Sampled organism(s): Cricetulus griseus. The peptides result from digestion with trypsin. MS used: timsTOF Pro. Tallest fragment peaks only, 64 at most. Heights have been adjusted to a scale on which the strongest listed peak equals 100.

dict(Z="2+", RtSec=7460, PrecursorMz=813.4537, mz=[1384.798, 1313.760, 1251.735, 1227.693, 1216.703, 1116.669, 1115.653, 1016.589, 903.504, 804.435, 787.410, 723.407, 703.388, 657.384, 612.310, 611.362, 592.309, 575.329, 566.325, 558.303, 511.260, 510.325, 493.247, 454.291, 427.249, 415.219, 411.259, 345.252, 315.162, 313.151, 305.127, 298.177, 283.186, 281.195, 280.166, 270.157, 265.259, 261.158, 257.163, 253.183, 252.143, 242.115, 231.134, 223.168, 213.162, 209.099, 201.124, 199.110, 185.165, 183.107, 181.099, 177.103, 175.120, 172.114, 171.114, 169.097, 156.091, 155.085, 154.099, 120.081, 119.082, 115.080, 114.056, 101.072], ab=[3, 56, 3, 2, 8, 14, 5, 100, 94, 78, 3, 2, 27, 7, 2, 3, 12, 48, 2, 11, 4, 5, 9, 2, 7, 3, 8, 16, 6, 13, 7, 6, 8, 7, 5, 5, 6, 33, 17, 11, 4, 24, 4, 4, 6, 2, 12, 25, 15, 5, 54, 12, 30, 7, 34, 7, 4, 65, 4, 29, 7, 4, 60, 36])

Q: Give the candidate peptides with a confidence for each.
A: [Acetyl]-AQAPTVIVTQPGFVR - 0.99

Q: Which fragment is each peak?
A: 101.072 (imm Q), 114.056 (b1), 120.081 (imm F), 169.097 (int. AP), 171.114 (int. PT-CO), 175.120 (y1), 181.099 (int. PT-H2O), 185.165 (int. VI-CO), 199.110 (int. PT), 201.124 (int. TV), 213.162 (int. VI), 242.115 (b2), 257.163 (y2-NH3), 280.166 (int. PTV-H2O), 298.177 (int. PTV), 313.151 (b3), 411.259 (int. PTVI), 493.247 (b5-H2O), 511.260 (b5), 558.303 (y5-NH3), 575.329 (y5), 592.309 (b6-H2O), 657.384 (y12++), 703.388 (y6), 723.407 (b7), 787.410 (y7-NH3), 804.435 (y7), 903.504 (y8), 1016.589 (y9), 1115.653 (y10), 1216.703 (y11), 1313.760 (y12), 1384.798 (y13)

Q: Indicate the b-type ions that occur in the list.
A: b1, b2, b3, b5 and b7.

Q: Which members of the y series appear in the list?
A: y1, y5, y6, y7, y8, y9, y10, y11, y12 and y13.

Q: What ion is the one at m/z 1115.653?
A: The peak at m/z 1115.653 is the ion y10, which here means the last 10 residues (VIVTQPGFVR), charge 1+.

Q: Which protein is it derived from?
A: Placenta-specific 8 (Plac8, G3IA31), residues 2 to 16.